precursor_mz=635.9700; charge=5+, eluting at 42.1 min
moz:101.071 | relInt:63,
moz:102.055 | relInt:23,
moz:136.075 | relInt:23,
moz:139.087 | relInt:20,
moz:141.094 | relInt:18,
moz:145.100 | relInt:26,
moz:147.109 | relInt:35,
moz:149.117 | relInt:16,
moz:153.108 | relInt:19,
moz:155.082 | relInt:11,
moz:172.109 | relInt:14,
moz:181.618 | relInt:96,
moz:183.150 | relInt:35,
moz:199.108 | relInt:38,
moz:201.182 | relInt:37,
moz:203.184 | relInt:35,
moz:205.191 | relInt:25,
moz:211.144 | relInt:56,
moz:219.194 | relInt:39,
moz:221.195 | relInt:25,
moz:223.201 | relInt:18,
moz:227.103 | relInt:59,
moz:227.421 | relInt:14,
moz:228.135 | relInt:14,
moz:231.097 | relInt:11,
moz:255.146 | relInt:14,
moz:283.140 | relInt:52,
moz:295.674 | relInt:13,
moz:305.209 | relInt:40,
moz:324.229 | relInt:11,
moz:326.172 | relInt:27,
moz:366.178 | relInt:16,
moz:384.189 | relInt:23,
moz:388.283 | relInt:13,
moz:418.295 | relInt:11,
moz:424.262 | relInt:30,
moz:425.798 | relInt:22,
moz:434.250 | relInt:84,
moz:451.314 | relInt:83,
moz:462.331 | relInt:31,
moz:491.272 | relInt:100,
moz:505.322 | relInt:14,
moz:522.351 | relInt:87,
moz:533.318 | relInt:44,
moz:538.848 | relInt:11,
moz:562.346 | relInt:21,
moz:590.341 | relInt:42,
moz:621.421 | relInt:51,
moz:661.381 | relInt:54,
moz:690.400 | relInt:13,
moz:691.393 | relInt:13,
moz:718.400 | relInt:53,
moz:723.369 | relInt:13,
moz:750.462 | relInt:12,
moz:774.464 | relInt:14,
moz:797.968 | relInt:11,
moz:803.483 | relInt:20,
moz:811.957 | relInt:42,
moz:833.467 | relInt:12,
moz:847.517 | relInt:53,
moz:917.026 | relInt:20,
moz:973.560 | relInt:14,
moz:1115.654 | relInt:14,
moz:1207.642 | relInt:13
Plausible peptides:
1) (itraq8)-EVQITE(cam)EK(itraq8)PLLPGQTPEVAK(itraq8)	30%
2) (itraq8)-EVQITEE(cam)K(itraq8)PLLPGQTPEVAK(itraq8)	30%
3) (itraq8)-E(cam)VQITEEK(itraq8)PLLPGQTPEVAK(itraq8)	15%
Positional isomers that this scan does not fully resolve.
Precursor neutral mass: 3174.814 Da
Marked peaks under the best match: 451.314 y1 | 522.351 y2 | 621.421 y3 | 750.462 y4 | 847.517 y5 | 424.262 y5++ | 434.250 b1 | 533.318 b2 | 661.381 b3 | 774.464 b4 | 811.957 b8++ | 917.026 b10++ | 973.560 b11++ | 505.322 a2 | 283.140 internal-PGQ | 324.229 internal-PLL | 101.071 imm(Q) | 102.055 imm(E) | 305.209 whole tag

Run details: Sampled organism(s): Capra hircus. Experimental condition: strain: Anhui white goat; material: ovary; itraq mix: prepubertal and pubertal ovaries. Peptides were generated by digestion with trypsin. Instrument of acquisition: Q Exactive HF.